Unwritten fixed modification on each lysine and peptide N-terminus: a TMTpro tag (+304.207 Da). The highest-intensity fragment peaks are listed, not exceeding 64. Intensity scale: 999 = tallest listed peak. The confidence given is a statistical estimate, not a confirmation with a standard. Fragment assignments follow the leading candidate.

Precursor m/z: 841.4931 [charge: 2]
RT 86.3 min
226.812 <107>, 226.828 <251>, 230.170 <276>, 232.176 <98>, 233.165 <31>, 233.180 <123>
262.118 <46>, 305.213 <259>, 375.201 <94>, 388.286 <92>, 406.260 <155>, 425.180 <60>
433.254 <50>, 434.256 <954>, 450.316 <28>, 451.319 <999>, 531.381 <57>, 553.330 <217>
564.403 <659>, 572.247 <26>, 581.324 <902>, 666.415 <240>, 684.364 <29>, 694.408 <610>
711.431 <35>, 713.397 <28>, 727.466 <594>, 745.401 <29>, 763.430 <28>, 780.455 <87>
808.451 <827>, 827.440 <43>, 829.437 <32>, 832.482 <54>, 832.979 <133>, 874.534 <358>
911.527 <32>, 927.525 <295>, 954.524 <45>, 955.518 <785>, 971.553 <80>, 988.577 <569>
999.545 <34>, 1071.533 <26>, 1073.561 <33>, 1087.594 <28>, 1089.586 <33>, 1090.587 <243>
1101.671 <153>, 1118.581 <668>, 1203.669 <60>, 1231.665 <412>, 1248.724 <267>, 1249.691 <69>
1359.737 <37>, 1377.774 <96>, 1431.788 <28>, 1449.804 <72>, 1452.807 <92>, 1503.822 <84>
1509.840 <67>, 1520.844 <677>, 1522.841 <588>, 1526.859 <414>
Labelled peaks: y1 451.319; y2 564.403; y3 727.466; y4 874.534; y5 988.577; y7 1248.724; b1 434.256; b2 581.324; b3 694.408; b4 808.451; b5 955.518; b6 1118.581; b7 1231.665; y5-NH3 971.553; a1 406.260; a2 553.330; a3 666.415; a4 780.455; a5 927.525; a6 1090.587; a7 1203.669; parent-H2O^2 832.482; parent-NH3^2 832.979; int(NF) 262.118; int(FIN) 375.201; int(NFY) 425.180; cleaved tag 305.213
Best match: EFINFYLK (prob. 99%)
Formula: C70[13C]14H126N12[15N]4O19
Calculated mass: 1680.9736 Da
Protein match: diguanylate cyclase (Bd1434, Q6MN29)
Protein's organism: Bdellovibrio bacteriovorus

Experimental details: The specimen is from Bdellovibrio bacteriovorus HD100. Peptides were generated by digestion with trypsin. MS/MS acquired on Orbitrap Fusion Lumos.